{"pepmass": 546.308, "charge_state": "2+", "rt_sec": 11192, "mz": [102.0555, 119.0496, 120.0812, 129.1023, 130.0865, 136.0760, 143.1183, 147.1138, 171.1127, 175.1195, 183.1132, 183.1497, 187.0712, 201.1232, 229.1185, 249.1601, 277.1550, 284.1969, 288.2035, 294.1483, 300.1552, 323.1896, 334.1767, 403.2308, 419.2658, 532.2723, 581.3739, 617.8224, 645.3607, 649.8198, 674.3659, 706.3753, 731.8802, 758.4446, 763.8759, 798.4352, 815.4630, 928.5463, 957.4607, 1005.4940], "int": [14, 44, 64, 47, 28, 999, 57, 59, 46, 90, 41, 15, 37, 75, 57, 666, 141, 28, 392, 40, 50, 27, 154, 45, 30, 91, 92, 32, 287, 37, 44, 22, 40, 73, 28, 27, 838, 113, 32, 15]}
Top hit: YLGLLEN(deam)LR
P(correct): 99%
Close rivals: none found
PTMs: deamidation on N7 | Formula: C50H82N12O15 | Explained intensity: 84% | Bond coverage: 8 of 8 | From protein: Unconventional myosin-Ic (MYO1C, O00159) | Residues: 648-656 | Species: Homo sapiens
Ions assigned:
immonium Y: 136.0760
y7: 815.4630
a2: 249.1601
y2: 288.2035
y5: 645.3607
b3: 334.1767
b2: 277.1550
y8: 928.5463
y4: 532.2723
y1: 175.1195
int. N(deam)L-CO: 201.1232
y6: 758.4446
int. N(deam)L: 229.1185
int. LG-CO: 143.1183
int. LG: 171.1127
y3: 403.2308
int. LGL: 284.1969
y7-NH3: 798.4352
immonium E: 102.0555

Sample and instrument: Source species: Homo sapiens. Sample conditions: material: cells; extract: HLA class I bound peptides (immunoprecipitation); fraction: SCX fraction 2. The peptide ions were fragmented by HCD.